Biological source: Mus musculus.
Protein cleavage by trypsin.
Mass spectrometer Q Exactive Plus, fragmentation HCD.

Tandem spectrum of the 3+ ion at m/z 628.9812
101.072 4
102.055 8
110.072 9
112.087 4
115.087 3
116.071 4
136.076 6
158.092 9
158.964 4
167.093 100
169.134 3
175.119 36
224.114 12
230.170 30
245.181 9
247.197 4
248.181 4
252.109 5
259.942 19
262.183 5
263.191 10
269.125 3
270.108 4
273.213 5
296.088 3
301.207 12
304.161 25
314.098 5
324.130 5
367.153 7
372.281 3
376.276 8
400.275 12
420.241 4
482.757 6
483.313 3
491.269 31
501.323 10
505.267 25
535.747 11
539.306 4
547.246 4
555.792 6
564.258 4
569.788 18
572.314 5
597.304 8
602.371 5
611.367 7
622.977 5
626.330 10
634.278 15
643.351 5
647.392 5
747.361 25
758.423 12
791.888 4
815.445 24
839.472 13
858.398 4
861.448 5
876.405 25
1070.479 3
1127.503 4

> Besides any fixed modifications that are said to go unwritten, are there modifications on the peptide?
Yes, the peptide has a TMT 6/10/11-plex tag on the N-terminus and carbamidomethylation on H7.

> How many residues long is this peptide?
The peptide has 14 residues.

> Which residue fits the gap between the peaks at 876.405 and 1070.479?
The observed gap, 194.074, agrees with the residue mass of histidine (H) with carbamidomethylation, 194.080.

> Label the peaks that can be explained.
- 175.12: y1
- 230.17: cleaved tag
- 304.16: y2
- 505.27: b7(2+)
- 876.41: y7
- 747.36: y6
- 815.45: b6
- 569.79: b8(2+)
- 634.28: y5
- 224.11: int(GH(cam)-28)
- 301.21: b1
- 758.42: b5
- 400.28: b2
- 535.75: y8(2+)
- 626.33: b9(2+)
- 501.32: b3
- 110.07: imm H
- 158.09: y1-17
- 102.06: imm E
- 324.13: int(H(cam)E)
- 622.98: precursor-18(3+)
- 273.21: a1
- 252.11: int(GH(cam))
- 1127.50: y9
- 858.40: y7-18
- 112.09: imm R-17
- 547.25: y4
- 564.26: y9(2+)
- 101.07: imm Q
- 1070.48: y8
- 483.31: b3-18
- 372.28: a2

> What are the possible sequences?
(tmt)-AVTEQGH(cam)ELSNEER (confidence 0.90)

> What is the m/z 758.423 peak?
The m/z 758.423 peak is b5, meaning the first 5 residues (AVTEQ), charge 1+.